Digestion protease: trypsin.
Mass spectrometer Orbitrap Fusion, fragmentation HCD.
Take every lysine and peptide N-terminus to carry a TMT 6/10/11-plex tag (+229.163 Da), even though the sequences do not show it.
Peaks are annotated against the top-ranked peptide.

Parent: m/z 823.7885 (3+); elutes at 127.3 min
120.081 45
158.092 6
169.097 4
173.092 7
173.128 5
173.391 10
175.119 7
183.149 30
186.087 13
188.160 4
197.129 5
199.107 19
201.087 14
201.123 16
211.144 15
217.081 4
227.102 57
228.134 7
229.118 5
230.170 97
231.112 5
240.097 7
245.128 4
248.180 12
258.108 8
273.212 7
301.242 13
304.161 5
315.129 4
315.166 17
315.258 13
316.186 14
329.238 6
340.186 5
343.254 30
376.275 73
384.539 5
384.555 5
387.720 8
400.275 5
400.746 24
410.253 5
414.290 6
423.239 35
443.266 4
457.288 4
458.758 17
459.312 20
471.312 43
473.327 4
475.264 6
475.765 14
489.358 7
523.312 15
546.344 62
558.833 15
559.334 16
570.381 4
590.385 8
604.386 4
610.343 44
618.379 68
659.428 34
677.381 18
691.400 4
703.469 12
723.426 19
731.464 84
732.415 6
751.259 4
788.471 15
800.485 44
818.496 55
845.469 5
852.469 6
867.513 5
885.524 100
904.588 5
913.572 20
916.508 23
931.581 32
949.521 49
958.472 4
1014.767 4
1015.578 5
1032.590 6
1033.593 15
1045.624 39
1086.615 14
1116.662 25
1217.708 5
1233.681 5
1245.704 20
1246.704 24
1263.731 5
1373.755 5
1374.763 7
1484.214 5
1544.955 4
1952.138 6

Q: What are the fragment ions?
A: 376.275 -> y(1) +K, 523.312 -> y(2) +M[Oxidation], 610.343 -> y(3) +S, 723.426 -> y(4) +I, 852.469 -> y(5) +E, 949.521 -> y(6) +P, 475.264 -> y(6)²⁺, 343.254 -> b(1) +L, 471.312 -> b(2) +Q, 618.379 -> b(3) +F, 731.464 -> b(4) +I, 818.496 -> b(5) +S, 931.581 -> b(6) +L, 1045.624 -> b(7) +N, 1116.662 -> b(8) +A, 1245.704 -> b(9) +E, 1373.755 -> b(10) +Q, 459.312 -> y(2)-CH4SO, 546.344 -> y(3)-CH4SO, 659.428 -> y(4)-CH4SO, 788.471 -> y(5)-CH4SO, 885.524 -> y(6)-CH4SO, 443.266 -> y(6)-CH4SO²⁺, 1032.590 -> y(7)-CH4SO, 800.485 -> b(5)-H2O, 913.572 -> b(6)-H2O, 315.258 -> a(1), 590.385 -> a(3), 703.469 -> a(4), 1217.708 -> a(9), 158.092 -> int(NA-CO), 173.092 -> int(AE-CO), 173.128 -> int(IS-CO), 186.087 -> int(NA), 199.107 -> int(PE-CO), 201.087 -> int(AE), 201.123 -> int(IS), 227.102 -> int(PE), 228.134 -> int(LN), 240.097 -> int(EQ-H2O), 245.128 -> int(FP), 258.108 -> int(EQ), 315.129 -> int(NAE), 315.166 -> int(SLN), 340.186 -> int(PEI), 120.081 -> F immonium, 230.170 -> cleaved tag, 1246.704 -> b(9)+i, 1374.763 -> b(10)+i

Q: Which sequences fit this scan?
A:
1. LQFISLNAEQFPEISM[Oxidation]K | confident, 99%

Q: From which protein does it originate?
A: LD40224p (Grx3, Q9VJZ6), residues 52 to 68.

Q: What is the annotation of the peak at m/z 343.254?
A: m/z 343.254 is labelled b(1), which refers to the first residue (L), charge 1+.